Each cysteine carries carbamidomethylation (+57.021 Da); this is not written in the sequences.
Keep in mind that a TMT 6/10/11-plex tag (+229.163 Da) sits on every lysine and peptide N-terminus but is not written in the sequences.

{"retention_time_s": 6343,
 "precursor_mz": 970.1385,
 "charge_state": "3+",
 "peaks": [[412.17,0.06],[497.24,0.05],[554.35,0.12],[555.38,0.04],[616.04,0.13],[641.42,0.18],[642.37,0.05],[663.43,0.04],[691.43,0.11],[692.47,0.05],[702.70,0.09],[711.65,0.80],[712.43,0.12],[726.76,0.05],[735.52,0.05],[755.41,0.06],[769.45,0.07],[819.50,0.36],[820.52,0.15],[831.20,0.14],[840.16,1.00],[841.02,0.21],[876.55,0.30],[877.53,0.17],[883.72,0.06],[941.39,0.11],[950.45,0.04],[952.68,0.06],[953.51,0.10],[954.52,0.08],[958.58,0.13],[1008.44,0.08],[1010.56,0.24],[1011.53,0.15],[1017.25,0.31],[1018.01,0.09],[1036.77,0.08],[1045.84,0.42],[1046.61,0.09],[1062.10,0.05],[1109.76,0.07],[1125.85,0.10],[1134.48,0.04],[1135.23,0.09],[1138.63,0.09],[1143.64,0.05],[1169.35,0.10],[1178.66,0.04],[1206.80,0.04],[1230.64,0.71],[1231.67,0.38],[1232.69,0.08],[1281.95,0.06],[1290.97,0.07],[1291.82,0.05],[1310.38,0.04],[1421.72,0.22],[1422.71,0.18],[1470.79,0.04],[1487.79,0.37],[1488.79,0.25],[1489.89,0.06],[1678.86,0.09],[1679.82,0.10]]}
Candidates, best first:
1. GFSGLQGPP(+15.99)GSP(+15.99)GSPGEQGPSGASGPAGPR (unlikely, 35%)
Neutral mass: 2907.394 Da
Annotation: 497.24 y5+ | 554.35 y6+ | 641.42 y7+ | 712.43 y8+ | 769.45 y9+ | 953.51 y11+ | 1010.56 y12+ | 1138.63 y13+ | 1421.72 y16+ | 711.65 y16++ | 1678.86 y19+ | 840.16 y19++ | 883.72 y20++ | 1017.25 y23++ | 1045.84 y24++ | 1109.76 y25++ | 691.43 b5+ | 819.50 b6+ | 876.55 b7+ | 1143.64 b10+ | 1230.64 b11+ | 616.04 b11++ | 1487.79 b14+ | 1134.48 b23++ | 1206.80 b25++ | 1470.79 b14-NH3+ | 1125.85 b23-H2O++ | 1169.35 b24-H2O++ | 1310.38 b28-H2O++ | 555.38 y6+ isotope | 642.37 y7+ isotope | 692.47 b5+ isotope | 820.52 b6+ isotope | 877.53 b7+ isotope | 954.52 y11+ isotope | 1011.53 y12+ isotope | 1231.67 b11+ isotope | 1422.71 y16+ isotope | 1488.79 b14+ isotope | 1679.82 y19+ isotope

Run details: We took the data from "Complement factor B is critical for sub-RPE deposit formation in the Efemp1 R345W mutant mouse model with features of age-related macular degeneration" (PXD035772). Sample source (organism): Mus musculus. Peptides were generated by digestion with trypsin. The mass spectrometer used was Orbitrap Fusion Lumos, with CID as the fragmentation method. The fragment scans are low resolution (about ±0.5 m/z).